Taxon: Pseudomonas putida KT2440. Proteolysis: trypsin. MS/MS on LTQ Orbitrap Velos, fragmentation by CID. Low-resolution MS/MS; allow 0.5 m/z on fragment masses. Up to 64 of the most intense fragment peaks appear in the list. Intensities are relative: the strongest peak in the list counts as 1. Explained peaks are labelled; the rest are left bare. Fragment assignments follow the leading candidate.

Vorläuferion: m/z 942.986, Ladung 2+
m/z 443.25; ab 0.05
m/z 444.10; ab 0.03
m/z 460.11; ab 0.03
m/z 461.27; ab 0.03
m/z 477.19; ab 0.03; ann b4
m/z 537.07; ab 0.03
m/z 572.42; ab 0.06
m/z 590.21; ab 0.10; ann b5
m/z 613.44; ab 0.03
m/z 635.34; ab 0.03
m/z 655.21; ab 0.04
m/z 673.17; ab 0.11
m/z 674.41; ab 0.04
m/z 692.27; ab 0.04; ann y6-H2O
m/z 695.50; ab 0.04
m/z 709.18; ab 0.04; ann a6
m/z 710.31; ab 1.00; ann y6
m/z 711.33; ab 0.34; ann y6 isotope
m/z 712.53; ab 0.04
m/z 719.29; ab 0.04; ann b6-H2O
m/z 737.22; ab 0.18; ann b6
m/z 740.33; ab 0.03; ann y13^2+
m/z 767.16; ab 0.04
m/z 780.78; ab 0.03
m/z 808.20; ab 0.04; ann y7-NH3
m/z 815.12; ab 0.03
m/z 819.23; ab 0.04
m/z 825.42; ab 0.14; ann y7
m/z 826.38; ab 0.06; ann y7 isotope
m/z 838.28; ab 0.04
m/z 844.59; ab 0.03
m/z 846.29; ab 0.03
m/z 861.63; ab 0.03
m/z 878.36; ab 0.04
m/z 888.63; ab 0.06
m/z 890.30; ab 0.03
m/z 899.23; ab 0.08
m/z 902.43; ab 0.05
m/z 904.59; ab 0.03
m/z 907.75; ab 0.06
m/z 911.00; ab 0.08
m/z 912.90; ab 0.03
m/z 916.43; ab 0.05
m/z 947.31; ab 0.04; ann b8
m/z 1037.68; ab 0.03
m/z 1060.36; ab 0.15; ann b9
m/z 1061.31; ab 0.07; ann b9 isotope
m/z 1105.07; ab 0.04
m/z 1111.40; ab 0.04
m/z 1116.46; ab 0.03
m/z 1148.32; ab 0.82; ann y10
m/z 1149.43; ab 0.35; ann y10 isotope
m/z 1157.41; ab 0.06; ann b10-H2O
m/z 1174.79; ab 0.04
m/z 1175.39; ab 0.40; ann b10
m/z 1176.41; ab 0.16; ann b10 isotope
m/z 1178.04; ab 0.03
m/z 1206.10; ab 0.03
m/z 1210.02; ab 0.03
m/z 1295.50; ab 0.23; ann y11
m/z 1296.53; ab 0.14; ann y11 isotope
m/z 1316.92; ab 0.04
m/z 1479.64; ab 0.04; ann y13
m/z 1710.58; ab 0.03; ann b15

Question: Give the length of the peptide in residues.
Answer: It has 16 residues.

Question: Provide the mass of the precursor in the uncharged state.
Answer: Result 1883.957 Da; calc: (m/z − 1.00728) × 2.

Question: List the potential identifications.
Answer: FEEALM(+15.99)PLLDPPLEVR - 99%

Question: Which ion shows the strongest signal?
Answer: Ion: y6. m/z: 710.31. Corresponds to the last 6 residues (PPLEVR), charge 1+.

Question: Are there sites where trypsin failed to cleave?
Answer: Zero.

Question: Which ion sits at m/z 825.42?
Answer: You are looking at y7 at m/z 825.42, which corresponds to the last 7 residues (DPPLEVR), charge 1+.